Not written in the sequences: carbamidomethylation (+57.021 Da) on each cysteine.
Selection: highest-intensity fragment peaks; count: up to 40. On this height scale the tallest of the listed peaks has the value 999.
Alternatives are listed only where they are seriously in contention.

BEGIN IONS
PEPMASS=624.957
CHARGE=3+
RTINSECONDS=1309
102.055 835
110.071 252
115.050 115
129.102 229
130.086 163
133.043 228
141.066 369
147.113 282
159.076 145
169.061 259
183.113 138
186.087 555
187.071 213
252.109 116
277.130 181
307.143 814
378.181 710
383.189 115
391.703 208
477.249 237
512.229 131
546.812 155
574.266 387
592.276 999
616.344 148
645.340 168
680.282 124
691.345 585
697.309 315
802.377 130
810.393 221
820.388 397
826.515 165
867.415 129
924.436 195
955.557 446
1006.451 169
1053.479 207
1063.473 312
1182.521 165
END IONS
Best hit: ANLM[+15.9949]HNLGGEEVS[+27.9949]VACK 0.80 or ANLMH[+15.9949]NLGGEEVS[+27.9949]VACK 0.10
Protein: Alpha-2-HS-glycoprotein (Ahsg, P29699)
Protein's organism: Mus musculus
Fragment annotation under the best match: 147.11 is y1, 307.14 is y2, 378.18 is y3, 477.25 is y4, 592.28 is y5, 691.35 is y6, 820.39 is y7, 1006.45 is y9, 1063.47 is y10, 186.09 is b2, 697.31 is b6, 810.39 is b7, 867.42 is b8, 924.44 is b9, 1053.48 is b10, 1182.52 is b11, 129.10 is y1-H2O, 130.09 is y1-NH3, 574.27 is y5-H2O, 802.38 is y7-H2O, 169.06 is b2-NH3, 680.28 is b6-NH3, 115.05 is int(GG), 159.08 is int(GE-CO), 187.07 is int(GE), 252.11 is int(HN), 512.23 is int(NLM[+15.9949]H), 102.06 is imm. E, 110.07 is imm. H, 133.04 is imm. C(cam)

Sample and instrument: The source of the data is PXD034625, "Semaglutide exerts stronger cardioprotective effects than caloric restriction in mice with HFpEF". The sample was sourced from Mus musculus. Digestion: trypsin. Fragmented by HCD.